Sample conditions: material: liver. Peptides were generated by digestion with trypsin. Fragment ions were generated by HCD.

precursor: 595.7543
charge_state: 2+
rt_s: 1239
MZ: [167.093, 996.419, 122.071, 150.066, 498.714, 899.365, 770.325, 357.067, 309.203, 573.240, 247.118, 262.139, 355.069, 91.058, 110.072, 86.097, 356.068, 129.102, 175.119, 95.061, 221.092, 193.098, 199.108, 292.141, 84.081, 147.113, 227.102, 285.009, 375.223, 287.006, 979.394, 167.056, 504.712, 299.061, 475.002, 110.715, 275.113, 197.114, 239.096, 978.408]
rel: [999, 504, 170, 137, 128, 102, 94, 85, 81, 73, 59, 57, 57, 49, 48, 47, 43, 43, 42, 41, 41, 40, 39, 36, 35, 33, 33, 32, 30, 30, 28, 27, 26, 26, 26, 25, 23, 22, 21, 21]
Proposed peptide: [Carbamidomethyl]-HPESNFC[Carbamidomethyl]SR
Confidence in the match: favoured, 75%
Could also be: H[Carbamidomethyl]PESNFC[Carbamidomethyl]SR [outside chance, 15%]
Too few site-determining ions to place the modification firmly.
Fragment assignments (first sequence): 110.072 -> H immonium, 167.093 -> a1, 175.119 -> y1, 199.108 -> internal PE-28, 227.102 -> internal PE, 292.141 -> b2, 498.714 -> y8^2, 770.325 -> y6, 899.365 -> y7, 978.408 -> y8-18, 979.394 -> y8-17, 996.419 -> y8